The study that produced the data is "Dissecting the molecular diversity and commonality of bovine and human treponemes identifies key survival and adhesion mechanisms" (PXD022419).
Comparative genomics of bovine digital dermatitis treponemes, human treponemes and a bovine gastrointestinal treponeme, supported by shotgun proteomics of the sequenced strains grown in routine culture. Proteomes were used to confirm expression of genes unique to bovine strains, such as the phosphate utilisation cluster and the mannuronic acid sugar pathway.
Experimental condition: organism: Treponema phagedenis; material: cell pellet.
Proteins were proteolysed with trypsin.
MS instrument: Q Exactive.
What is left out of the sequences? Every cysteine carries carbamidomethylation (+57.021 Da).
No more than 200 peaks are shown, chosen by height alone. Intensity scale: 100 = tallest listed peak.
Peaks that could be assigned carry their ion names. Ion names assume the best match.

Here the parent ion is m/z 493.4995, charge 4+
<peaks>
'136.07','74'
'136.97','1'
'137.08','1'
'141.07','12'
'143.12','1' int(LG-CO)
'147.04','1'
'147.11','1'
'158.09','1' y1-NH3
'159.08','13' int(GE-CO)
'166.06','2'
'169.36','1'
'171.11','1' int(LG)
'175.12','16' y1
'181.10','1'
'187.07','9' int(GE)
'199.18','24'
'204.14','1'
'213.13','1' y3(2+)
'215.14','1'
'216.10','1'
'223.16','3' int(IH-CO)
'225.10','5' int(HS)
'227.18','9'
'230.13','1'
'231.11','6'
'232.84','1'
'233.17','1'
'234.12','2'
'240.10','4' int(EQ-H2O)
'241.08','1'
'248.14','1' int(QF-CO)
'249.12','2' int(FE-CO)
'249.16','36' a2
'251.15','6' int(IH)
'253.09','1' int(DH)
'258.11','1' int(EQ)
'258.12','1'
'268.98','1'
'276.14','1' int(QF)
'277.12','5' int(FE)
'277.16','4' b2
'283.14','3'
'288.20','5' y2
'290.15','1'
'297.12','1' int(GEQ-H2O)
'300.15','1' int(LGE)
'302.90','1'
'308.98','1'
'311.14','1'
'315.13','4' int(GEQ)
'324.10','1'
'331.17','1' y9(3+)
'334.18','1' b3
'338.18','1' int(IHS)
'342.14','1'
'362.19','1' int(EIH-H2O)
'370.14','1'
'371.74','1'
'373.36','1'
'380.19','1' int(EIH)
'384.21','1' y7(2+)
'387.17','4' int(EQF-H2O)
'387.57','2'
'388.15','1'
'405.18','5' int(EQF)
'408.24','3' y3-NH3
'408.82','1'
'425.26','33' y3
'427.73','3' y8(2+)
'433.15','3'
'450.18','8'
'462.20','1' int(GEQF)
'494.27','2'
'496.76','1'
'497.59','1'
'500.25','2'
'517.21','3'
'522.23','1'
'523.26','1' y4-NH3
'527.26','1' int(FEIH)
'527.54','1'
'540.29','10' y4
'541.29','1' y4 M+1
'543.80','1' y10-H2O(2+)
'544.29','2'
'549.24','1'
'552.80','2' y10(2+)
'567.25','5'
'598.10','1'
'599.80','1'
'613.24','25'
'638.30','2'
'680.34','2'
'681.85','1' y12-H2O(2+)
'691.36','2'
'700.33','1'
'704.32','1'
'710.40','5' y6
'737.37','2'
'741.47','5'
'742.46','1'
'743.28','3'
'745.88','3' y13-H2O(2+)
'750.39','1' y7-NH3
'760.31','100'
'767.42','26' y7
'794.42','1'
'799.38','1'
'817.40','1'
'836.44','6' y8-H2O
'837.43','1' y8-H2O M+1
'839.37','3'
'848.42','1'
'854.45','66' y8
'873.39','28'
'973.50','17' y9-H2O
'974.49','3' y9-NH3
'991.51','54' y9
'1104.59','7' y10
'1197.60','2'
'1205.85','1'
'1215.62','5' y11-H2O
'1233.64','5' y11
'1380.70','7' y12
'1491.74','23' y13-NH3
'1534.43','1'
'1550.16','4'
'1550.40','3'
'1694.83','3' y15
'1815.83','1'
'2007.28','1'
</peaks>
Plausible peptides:
1) YLGEQFEIHSGGIDHIR - confident, 99%
Modifications: none; Precursor error: +2.2 ppm; Share of listed intensity explained: 53%; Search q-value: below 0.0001; From protein: Cysteine--tRNA ligase (cysS, A0A0B7GS82); Protein positions: 229-245; Precursor neutral mass: 1969.969 Da; Stretches of unproven order: Y1-L2, E4-Q5, G12-I13
Probably mixed in: ILFYCDR, 2+, precursor 493.74. Ions: b2 227.18, y2 290.15, y3 450.18, y4 613.24, y5 760.31, y6 873.39